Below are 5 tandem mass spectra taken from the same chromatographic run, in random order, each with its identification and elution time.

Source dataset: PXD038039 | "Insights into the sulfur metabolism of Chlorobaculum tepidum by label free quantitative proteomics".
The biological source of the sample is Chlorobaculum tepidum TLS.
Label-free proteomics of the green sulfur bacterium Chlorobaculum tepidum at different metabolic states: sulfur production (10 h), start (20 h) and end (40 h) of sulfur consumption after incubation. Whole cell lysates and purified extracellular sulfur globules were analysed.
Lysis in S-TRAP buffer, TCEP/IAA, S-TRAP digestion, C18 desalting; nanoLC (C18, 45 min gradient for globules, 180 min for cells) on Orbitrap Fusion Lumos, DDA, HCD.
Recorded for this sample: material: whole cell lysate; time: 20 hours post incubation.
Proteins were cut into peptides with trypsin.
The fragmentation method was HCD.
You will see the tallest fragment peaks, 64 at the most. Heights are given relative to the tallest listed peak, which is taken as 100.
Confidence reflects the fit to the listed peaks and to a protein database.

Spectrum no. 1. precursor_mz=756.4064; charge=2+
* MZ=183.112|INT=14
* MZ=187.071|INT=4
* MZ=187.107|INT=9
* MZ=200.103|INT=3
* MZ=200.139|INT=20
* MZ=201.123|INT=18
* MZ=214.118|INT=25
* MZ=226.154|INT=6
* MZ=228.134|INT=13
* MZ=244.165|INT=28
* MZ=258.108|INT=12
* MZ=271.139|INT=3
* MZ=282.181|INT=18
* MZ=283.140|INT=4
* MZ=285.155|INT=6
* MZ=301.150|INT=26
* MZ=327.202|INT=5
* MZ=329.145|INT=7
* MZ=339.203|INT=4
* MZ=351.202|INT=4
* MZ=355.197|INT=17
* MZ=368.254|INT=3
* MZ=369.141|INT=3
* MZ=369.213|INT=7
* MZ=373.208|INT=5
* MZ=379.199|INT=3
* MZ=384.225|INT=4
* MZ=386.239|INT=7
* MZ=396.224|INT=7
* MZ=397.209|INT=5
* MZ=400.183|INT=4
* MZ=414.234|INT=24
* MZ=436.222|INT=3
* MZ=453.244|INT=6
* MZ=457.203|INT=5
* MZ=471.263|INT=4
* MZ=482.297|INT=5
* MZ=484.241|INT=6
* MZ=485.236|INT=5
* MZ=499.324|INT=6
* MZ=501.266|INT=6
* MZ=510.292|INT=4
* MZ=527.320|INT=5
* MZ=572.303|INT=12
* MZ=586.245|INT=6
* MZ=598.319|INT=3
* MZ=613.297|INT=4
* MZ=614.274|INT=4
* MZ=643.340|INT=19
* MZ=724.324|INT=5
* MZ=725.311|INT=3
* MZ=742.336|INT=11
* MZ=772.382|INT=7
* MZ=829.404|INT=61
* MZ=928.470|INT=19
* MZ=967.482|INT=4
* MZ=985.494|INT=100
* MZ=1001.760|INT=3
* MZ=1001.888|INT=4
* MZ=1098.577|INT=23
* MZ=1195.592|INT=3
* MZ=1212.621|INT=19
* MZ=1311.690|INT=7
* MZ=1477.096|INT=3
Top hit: ISVNIGVGEAAQEPK (confidence 0.99)
Ion assignments:
* MZ=183.112|INT=14 b2-H2O
* MZ=187.071|INT=4 internal GE
* MZ=187.107|INT=9 internal SV
* MZ=200.103|INT=3 internal AQ
* MZ=200.139|INT=20 internal NI-CO
* MZ=201.123|INT=18 b2
* MZ=214.118|INT=25 internal VN
* MZ=226.154|INT=6 y2-H2O
* MZ=228.134|INT=13 internal NI
* MZ=244.165|INT=28 y2
* MZ=258.108|INT=12 internal QE
* MZ=271.139|INT=3 internal AAQ
* MZ=282.181|INT=18 b3-H2O
* MZ=283.140|INT=4 internal SVN-H2O
* MZ=285.155|INT=6 internal NIG
* MZ=301.150|INT=26 internal SVN
* MZ=327.202|INT=5 internal VNI
* MZ=329.145|INT=7 internal AQE
* MZ=339.203|INT=4 ?
* MZ=351.202|INT=4 ?
* MZ=355.197|INT=17 y3-H2O
* MZ=368.254|INT=3 ?
* MZ=369.141|INT=3 ?
* MZ=369.213|INT=7 ?
* MZ=373.208|INT=5 y3
* MZ=379.199|INT=3 ?
* MZ=384.225|INT=4 internal VNIG
* MZ=386.239|INT=7 a4
* MZ=396.224|INT=7 b4-H2O
* MZ=397.209|INT=5 b4-NH3
* MZ=400.183|INT=4 internal EAAQ
* MZ=414.234|INT=24 b4
* MZ=436.222|INT=3 ?
* MZ=453.244|INT=6 ?
* MZ=457.203|INT=5 ?
* MZ=471.263|INT=4 ?
* MZ=482.297|INT=5 ?
* MZ=484.241|INT=6 y4-NH3
* MZ=485.236|INT=5 ?
* MZ=499.324|INT=6 a5
* MZ=501.266|INT=6 y4
* MZ=510.292|INT=4 b5-NH3
* MZ=527.320|INT=5 b5
* MZ=572.303|INT=12 y5
* MZ=586.245|INT=6 ?
* MZ=598.319|INT=3 ?
* MZ=613.297|INT=4 ?
* MZ=614.274|INT=4 ?
* MZ=643.340|INT=19 y6
* MZ=724.324|INT=5 ?
* MZ=725.311|INT=3 ?
* MZ=742.336|INT=11 ?
* MZ=772.382|INT=7 y7
* MZ=829.404|INT=61 y8
* MZ=928.470|INT=19 y9
* MZ=967.482|INT=4 y10-H2O
* MZ=985.494|INT=100 y10
* MZ=1001.760|INT=3 ?
* MZ=1001.888|INT=4 ?
* MZ=1098.577|INT=23 y11
* MZ=1195.592|INT=3 y12-NH3
* MZ=1212.621|INT=19 y12
* MZ=1311.690|INT=7 y13
* MZ=1477.096|INT=3 ?
Elution time: 98.2 minutes

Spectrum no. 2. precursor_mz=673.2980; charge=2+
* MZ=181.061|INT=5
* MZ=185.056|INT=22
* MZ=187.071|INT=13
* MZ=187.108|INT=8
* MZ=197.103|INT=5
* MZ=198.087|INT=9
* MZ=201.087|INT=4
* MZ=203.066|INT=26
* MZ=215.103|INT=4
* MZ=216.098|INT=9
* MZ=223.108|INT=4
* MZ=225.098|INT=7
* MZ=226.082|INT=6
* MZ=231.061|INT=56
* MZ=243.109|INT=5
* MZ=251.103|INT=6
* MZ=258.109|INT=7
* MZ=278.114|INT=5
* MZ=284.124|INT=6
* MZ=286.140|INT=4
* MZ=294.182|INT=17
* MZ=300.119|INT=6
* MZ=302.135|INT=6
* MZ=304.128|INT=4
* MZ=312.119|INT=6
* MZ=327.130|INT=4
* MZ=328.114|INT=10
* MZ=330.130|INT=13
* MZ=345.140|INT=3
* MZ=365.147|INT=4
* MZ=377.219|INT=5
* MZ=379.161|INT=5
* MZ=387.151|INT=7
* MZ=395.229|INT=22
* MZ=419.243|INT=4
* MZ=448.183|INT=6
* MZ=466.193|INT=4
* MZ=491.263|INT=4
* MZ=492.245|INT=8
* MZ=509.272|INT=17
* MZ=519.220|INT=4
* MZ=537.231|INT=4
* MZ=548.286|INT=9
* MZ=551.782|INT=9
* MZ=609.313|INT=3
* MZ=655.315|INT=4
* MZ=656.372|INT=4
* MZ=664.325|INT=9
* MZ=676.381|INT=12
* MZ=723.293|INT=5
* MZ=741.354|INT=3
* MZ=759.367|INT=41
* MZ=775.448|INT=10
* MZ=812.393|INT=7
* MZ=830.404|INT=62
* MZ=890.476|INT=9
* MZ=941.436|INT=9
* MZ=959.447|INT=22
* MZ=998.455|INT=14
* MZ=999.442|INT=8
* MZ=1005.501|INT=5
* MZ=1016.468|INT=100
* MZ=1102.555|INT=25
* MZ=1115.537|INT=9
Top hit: DDVGEASYNTFK (confidence 0.99)
Ion assignments:
* MZ=181.061|INT=5 ?
* MZ=185.056|INT=22 ?
* MZ=187.071|INT=13 internal GE
* MZ=187.108|INT=8 internal DV-CO
* MZ=197.103|INT=5 ?
* MZ=198.087|INT=9 internal NT-H2O
* MZ=201.087|INT=4 internal EA
* MZ=203.066|INT=26 a2
* MZ=215.103|INT=4 internal DV
* MZ=216.098|INT=9 internal NT
* MZ=223.108|INT=4 internal SY-CO
* MZ=225.098|INT=7 ?
* MZ=226.082|INT=6 ?
* MZ=231.061|INT=56 b2
* MZ=243.109|INT=5 ?
* MZ=251.103|INT=6 internal SY
* MZ=258.109|INT=7 internal GEA
* MZ=278.114|INT=5 internal YN
* MZ=284.124|INT=6 ?
* MZ=286.140|INT=4 internal VGE
* MZ=294.182|INT=17 y2
* MZ=300.119|INT=6 ?
* MZ=302.135|INT=6 a3
* MZ=304.128|INT=4 ?
* MZ=312.119|INT=6 b3-H2O
* MZ=327.130|INT=4 ?
* MZ=328.114|INT=10 ?
* MZ=330.130|INT=13 b3
* MZ=345.140|INT=3 internal GEAS
* MZ=365.147|INT=4 internal SYN
* MZ=377.219|INT=5 y3-H2O
* MZ=379.161|INT=5 internal YNT
* MZ=387.151|INT=7 b4
* MZ=395.229|INT=22 y3
* MZ=419.243|INT=4 ?
* MZ=448.183|INT=6 ?
* MZ=466.193|INT=4 internal SYNT
* MZ=491.263|INT=4 y4-H2O
* MZ=492.245|INT=8 y4-NH3
* MZ=509.272|INT=17 y4
* MZ=519.220|INT=4 ?
* MZ=537.231|INT=4 ?
* MZ=548.286|INT=9 ?
* MZ=551.782|INT=9 ?
* MZ=609.313|INT=3 ?
* MZ=655.315|INT=4 y5-NH3
* MZ=656.372|INT=4 ?
* MZ=664.325|INT=9 ?
* MZ=676.381|INT=12 ?
* MZ=723.293|INT=5 ?
* MZ=741.354|INT=3 y6-H2O
* MZ=759.367|INT=41 y6
* MZ=775.448|INT=10 ?
* MZ=812.393|INT=7 y7-H2O
* MZ=830.404|INT=62 y7
* MZ=890.476|INT=9 ?
* MZ=941.436|INT=9 y8-H2O
* MZ=959.447|INT=22 y8
* MZ=998.455|INT=14 y9-H2O
* MZ=999.442|INT=8 y9-NH3
* MZ=1005.501|INT=5 ?
* MZ=1016.468|INT=100 y9
* MZ=1102.555|INT=25 ?
* MZ=1115.537|INT=9 y10
Elution time: 72.8 minutes

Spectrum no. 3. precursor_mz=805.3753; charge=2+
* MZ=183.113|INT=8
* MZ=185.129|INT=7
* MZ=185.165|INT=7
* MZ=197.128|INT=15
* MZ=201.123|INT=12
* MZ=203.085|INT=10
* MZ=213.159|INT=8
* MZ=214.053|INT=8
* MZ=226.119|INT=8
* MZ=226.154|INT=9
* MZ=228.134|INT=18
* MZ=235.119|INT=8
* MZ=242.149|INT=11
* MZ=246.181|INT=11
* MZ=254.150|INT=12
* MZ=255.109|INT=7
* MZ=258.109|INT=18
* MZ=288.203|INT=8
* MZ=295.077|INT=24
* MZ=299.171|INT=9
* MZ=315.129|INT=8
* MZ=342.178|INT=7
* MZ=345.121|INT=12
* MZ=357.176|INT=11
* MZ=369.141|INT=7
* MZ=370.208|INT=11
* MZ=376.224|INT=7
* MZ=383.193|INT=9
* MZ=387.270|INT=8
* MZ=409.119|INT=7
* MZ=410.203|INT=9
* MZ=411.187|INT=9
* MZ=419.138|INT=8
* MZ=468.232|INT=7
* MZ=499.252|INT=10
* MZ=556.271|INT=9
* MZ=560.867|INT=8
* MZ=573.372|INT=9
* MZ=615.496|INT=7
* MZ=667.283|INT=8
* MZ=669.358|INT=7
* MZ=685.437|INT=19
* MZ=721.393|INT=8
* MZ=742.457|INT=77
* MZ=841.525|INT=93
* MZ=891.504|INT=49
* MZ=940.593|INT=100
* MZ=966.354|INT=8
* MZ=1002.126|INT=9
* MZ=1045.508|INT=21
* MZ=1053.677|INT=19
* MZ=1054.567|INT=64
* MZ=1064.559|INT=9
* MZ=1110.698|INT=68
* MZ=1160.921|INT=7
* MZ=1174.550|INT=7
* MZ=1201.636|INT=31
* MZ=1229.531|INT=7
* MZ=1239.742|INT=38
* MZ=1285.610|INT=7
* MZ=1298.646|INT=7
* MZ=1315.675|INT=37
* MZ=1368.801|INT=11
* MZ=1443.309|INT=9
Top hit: M[Oxidation]M[Oxidation]NFYGNFSVLVR (confidence 0.99)
Ion assignments:
* MZ=183.113|INT=8 ?
* MZ=185.129|INT=7 ?
* MZ=185.165|INT=7 ?
* MZ=197.128|INT=15 ?
* MZ=201.123|INT=12 ?
* MZ=203.085|INT=10 ?
* MZ=213.159|INT=8 ?
* MZ=214.053|INT=8 ?
* MZ=226.119|INT=8 ?
* MZ=226.154|INT=9 ?
* MZ=228.134|INT=18 ?
* MZ=235.119|INT=8 ?
* MZ=242.149|INT=11 ?
* MZ=246.181|INT=11 ?
* MZ=254.150|INT=12 ?
* MZ=255.109|INT=7 ?
* MZ=258.109|INT=18 ?
* MZ=288.203|INT=8 ?
* MZ=295.077|INT=24 b2
* MZ=299.171|INT=9 ?
* MZ=315.129|INT=8 ?
* MZ=342.178|INT=7 ?
* MZ=345.121|INT=12 b3-CH4SO
* MZ=357.176|INT=11 ?
* MZ=369.141|INT=7 ?
* MZ=370.208|INT=11 ?
* MZ=376.224|INT=7 ?
* MZ=383.193|INT=9 ?
* MZ=387.270|INT=8 y3
* MZ=409.119|INT=7 b3
* MZ=410.203|INT=9 ?
* MZ=411.187|INT=9 ?
* MZ=419.138|INT=8 ?
* MZ=468.232|INT=7 ?
* MZ=499.252|INT=10 ?
* MZ=556.271|INT=9 ?
* MZ=560.867|INT=8 ?
* MZ=573.372|INT=9 y5
* MZ=615.496|INT=7 ?
* MZ=667.283|INT=8 ?
* MZ=669.358|INT=7 ?
* MZ=685.437|INT=19 ?
* MZ=721.393|INT=8 ?
* MZ=742.457|INT=77 ?
* MZ=841.525|INT=93 ?
* MZ=891.504|INT=49 y8
* MZ=940.593|INT=100 ?
* MZ=966.354|INT=8 ?
* MZ=1002.126|INT=9 ?
* MZ=1045.508|INT=21 ?
* MZ=1053.677|INT=19 ?
* MZ=1054.567|INT=64 y9
* MZ=1064.559|INT=9 ?
* MZ=1110.698|INT=68 ?
* MZ=1160.921|INT=7 ?
* MZ=1174.550|INT=7 ?
* MZ=1201.636|INT=31 y10
* MZ=1229.531|INT=7 ?
* MZ=1239.742|INT=38 ?
* MZ=1285.610|INT=7 ?
* MZ=1298.646|INT=7 y11-NH3
* MZ=1315.675|INT=37 y11
* MZ=1368.801|INT=11 ?
* MZ=1443.309|INT=9 ?
Elution time: 138.8 minutes

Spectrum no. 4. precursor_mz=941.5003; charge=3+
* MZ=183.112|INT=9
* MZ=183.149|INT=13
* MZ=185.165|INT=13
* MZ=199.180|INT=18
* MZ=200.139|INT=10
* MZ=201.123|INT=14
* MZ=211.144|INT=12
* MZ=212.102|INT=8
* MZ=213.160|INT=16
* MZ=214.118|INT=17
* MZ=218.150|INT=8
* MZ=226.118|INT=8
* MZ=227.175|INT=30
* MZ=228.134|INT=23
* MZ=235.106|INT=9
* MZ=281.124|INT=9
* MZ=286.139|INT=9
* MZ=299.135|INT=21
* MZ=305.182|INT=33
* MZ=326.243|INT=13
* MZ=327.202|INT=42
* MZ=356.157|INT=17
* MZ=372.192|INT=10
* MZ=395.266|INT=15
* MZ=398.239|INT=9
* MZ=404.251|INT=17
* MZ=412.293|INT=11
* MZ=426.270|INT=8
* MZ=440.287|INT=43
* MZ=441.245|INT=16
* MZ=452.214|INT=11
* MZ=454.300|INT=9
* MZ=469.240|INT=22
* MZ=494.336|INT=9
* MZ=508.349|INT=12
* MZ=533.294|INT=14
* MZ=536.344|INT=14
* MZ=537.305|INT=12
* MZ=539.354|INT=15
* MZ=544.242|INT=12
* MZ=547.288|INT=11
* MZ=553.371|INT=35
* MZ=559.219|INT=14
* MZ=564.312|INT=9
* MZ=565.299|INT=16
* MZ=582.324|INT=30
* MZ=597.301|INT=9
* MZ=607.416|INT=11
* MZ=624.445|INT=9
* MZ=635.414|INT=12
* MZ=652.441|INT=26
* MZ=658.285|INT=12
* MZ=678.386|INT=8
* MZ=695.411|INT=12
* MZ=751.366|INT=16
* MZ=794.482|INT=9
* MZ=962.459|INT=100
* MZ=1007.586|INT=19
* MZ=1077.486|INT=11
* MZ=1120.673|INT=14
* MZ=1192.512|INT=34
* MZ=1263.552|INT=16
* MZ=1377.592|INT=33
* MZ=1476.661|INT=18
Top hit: LLVNLVPSNGLLIVNADDPNSMEVSAK (confidence 0.99)
Ion assignments:
* MZ=183.112|INT=9 ?
* MZ=183.149|INT=13 ?
* MZ=185.165|INT=13 internal LV-CO
* MZ=199.180|INT=18 a2
* MZ=200.139|INT=10 y2-H2O
* MZ=201.123|INT=14 y2-NH3
* MZ=211.144|INT=12 ?
* MZ=212.102|INT=8 internal PN
* MZ=213.160|INT=16 internal LV
* MZ=214.118|INT=17 internal VN
* MZ=218.150|INT=8 y2
* MZ=226.118|INT=8 ?
* MZ=227.175|INT=30 b2
* MZ=228.134|INT=23 internal NL
* MZ=235.106|INT=9 ?
* MZ=281.124|INT=9 internal PSN-H2O
* MZ=286.139|INT=9 ?
* MZ=299.135|INT=21 internal PSN
* MZ=305.182|INT=33 y3
* MZ=326.243|INT=13 b3
* MZ=327.202|INT=42 internal LVN
* MZ=356.157|INT=17 internal PSNG
* MZ=372.192|INT=10 ?
* MZ=395.266|INT=15 ?
* MZ=398.239|INT=9 internal NGLL
* MZ=404.251|INT=17 y4
* MZ=412.293|INT=11 a4
* MZ=426.270|INT=8 internal VNLV
* MZ=440.287|INT=43 b4
* MZ=441.245|INT=16 ?
* MZ=452.214|INT=11 ?
* MZ=454.300|INT=9 ?
* MZ=469.240|INT=22 internal PSNGL
* MZ=494.336|INT=9 ?
* MZ=508.349|INT=12 ?
* MZ=533.294|INT=14 y5
* MZ=536.344|INT=14 b5-NH3
* MZ=537.305|INT=12 ?
* MZ=539.354|INT=15 ?
* MZ=544.242|INT=12 ?
* MZ=547.288|INT=11 ?
* MZ=553.371|INT=35 b5
* MZ=559.219|INT=14 internal PNSME
* MZ=564.312|INT=9 ?
* MZ=565.299|INT=16 ?
* MZ=582.324|INT=30 internal PSNGLL
* MZ=597.301|INT=9 ?
* MZ=607.416|INT=11 ?
* MZ=624.445|INT=9 a6
* MZ=635.414|INT=12 b6-NH3
* MZ=652.441|INT=26 b6
* MZ=658.285|INT=12 internal PNSMEV
* MZ=678.386|INT=8 ?
* MZ=695.411|INT=12 ?
* MZ=751.366|INT=16 y7
* MZ=794.482|INT=9 ?
* MZ=962.459|INT=100 y9
* MZ=1007.586|INT=19 b10
* MZ=1077.486|INT=11 y10
* MZ=1120.673|INT=14 b11
* MZ=1192.512|INT=34 y11
* MZ=1263.552|INT=16 y12
* MZ=1377.592|INT=33 y13
* MZ=1476.661|INT=18 y14
Elution time: 175.1 minutes

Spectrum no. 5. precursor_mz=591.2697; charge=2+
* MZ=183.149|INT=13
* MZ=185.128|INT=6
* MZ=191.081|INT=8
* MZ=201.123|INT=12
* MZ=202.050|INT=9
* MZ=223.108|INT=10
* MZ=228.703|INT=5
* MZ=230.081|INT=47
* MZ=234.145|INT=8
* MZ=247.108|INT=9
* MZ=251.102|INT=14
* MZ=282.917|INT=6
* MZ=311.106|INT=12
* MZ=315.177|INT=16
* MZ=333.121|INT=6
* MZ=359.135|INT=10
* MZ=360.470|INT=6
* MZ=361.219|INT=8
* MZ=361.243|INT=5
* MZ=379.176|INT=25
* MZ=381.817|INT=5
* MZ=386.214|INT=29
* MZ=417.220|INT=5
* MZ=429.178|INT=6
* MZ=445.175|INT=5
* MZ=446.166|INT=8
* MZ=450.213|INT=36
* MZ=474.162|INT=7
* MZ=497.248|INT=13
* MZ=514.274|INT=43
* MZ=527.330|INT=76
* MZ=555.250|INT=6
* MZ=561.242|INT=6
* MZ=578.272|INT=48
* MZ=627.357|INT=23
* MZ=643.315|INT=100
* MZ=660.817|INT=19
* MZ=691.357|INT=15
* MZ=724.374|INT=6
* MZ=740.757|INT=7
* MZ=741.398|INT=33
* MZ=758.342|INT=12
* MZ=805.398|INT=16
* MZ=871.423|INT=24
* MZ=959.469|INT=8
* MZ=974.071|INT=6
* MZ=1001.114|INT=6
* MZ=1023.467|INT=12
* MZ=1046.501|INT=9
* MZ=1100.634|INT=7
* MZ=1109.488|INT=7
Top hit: YM[Oxidation]LDPENQR (confidence 0.85)
Ion assignments:
* MZ=183.149|INT=13 ?
* MZ=185.128|INT=6 ?
* MZ=191.081|INT=8 ?
* MZ=201.123|INT=12 ?
* MZ=202.050|INT=9 ?
* MZ=223.108|INT=10 ?
* MZ=228.703|INT=5 ?
* MZ=230.081|INT=47 ?
* MZ=234.145|INT=8 ?
* MZ=247.108|INT=9 b2-CH4SO
* MZ=251.102|INT=14 ?
* MZ=282.917|INT=6 ?
* MZ=311.106|INT=12 b2
* MZ=315.177|INT=16 ?
* MZ=333.121|INT=6 ?
* MZ=359.135|INT=10 ?
* MZ=360.470|INT=6 ?
* MZ=361.219|INT=8 ?
* MZ=361.243|INT=5 ?
* MZ=379.176|INT=25 ?
* MZ=381.817|INT=5 ?
* MZ=386.214|INT=29 ?
* MZ=417.220|INT=5 y3
* MZ=429.178|INT=6 ?
* MZ=445.175|INT=5 ?
* MZ=446.166|INT=8 ?
* MZ=450.213|INT=36 ?
* MZ=474.162|INT=7 ?
* MZ=497.248|INT=13 ?
* MZ=514.274|INT=43 ?
* MZ=527.330|INT=76 ?
* MZ=555.250|INT=6 ?
* MZ=561.242|INT=6 ?
* MZ=578.272|INT=48 ?
* MZ=627.357|INT=23 ?
* MZ=643.315|INT=100 y5
* MZ=660.817|INT=19 ?
* MZ=691.357|INT=15 ?
* MZ=724.374|INT=6 ?
* MZ=740.757|INT=7 ?
* MZ=741.398|INT=33 ?
* MZ=758.342|INT=12 y6
* MZ=805.398|INT=16 ?
* MZ=871.423|INT=24 y7
* MZ=959.469|INT=8 ?
* MZ=974.071|INT=6 ?
* MZ=1001.114|INT=6 ?
* MZ=1023.467|INT=12 ?
* MZ=1046.501|INT=9 ?
* MZ=1100.634|INT=7 ?
* MZ=1109.488|INT=7 ?
Elution time: 63.9 minutes